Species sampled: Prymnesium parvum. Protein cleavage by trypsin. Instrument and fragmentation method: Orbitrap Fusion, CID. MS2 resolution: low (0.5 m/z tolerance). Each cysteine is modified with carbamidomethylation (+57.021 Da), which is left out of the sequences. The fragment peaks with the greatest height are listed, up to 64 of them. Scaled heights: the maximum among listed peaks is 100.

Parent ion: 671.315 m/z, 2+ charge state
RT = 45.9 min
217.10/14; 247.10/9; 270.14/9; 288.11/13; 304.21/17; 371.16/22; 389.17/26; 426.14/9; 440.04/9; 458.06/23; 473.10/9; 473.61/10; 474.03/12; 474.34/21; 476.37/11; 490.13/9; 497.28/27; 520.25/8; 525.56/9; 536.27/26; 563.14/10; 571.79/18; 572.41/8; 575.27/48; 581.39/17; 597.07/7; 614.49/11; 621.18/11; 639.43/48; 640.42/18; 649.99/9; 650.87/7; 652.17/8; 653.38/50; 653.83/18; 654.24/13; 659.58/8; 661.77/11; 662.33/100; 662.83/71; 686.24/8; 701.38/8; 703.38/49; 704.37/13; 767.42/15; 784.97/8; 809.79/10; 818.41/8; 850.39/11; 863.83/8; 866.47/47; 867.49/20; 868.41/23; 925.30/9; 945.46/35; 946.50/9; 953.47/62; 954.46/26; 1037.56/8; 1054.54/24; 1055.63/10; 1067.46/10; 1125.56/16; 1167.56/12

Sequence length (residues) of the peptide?
Residues: 12.

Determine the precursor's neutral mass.
A neutral mass of 1340.615 Da follows from (m/z − 1.00728) × 2.

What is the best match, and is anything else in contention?
1) TDATSYQTGLER | 0.99

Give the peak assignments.
304.21 -> y2; 474.34 -> y4; 575.27 -> y5; 703.38 -> y6; 866.47 -> y7; 953.47 -> y8; 1054.54 -> y9; 1125.56 -> y10; 217.10 -> b2; 288.11 -> b3; 389.17 -> b4; 476.37 -> b5; 639.43 -> b6; 767.42 -> b7; 868.41 -> b8; 925.30 -> b9; 1167.56 -> b11; 686.24 -> y6-NH3; 1037.56 -> y9-NH3; 270.14 -> b3-H2O; 371.16 -> b4-H2O; 850.39 -> b8-H2O; 621.18 -> b6-H2O or y11 2+; 662.33 -> prec-H2O 2+; 640.42 -> b6 13C; 704.37 -> y6 13C; 867.49 -> y7 13C; 954.46 -> y8 13C; 1055.63 -> y9 13C

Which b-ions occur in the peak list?
b2, b3, b4, b5, b6, b7, b8, b9 and b11.

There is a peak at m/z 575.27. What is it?
The peak at m/z 575.27 is the ion y5, which here means the last 5 residues (TGLER), charge 1+.

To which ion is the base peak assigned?
Peak at m/z 662.33, assigned prec-H2O 2+: the whole peptide after loss of water.

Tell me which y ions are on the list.
y2, y4, y5, y6, y7, y8, y9 and y10.